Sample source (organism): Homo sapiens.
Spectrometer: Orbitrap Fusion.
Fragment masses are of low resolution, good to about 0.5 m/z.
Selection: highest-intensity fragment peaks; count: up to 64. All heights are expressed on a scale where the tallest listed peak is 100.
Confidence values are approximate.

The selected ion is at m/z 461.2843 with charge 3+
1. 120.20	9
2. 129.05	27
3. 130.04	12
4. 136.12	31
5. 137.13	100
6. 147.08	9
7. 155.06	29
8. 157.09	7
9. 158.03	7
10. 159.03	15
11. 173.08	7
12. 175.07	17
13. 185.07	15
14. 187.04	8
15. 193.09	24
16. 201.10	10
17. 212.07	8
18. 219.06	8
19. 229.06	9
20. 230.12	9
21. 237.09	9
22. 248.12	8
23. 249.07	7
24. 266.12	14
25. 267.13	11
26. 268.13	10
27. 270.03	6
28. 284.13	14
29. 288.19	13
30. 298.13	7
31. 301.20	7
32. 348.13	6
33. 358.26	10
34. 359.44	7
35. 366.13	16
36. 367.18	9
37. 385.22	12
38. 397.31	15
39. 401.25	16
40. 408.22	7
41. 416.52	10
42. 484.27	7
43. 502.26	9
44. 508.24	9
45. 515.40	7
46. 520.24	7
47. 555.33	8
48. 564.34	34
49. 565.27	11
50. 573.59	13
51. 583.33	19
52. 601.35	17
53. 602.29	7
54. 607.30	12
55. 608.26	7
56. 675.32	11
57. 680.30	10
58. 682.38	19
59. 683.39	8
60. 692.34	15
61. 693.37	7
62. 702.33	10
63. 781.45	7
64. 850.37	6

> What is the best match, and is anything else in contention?
VK[+8.0142]VEHVVSVLEK[+8.0142]
Est. probability: 99%

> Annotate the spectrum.
y1-H2O = 137.13 | y1 = 155.06 | y2-H2O = 266.12 | y2 = 284.13 | y3 = 397.31 | b9-H2O++ = 484.27 | y9-H2O++ = 515.40 | y5 = 583.33 | b5 = 601.35 | b5 iso1 = 602.29 | y6 = 682.38 | y6 iso1 = 683.39

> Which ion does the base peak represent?
Peak m/z 137.13 -> y1-H2O: the last residue (K), charge 1+ after loss of water.

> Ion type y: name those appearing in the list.
y1, y2, y3, y5 and y6.

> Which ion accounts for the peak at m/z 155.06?
The peak at m/z 155.06 is assigned to y1, which represents the last residue (K), charge 1+.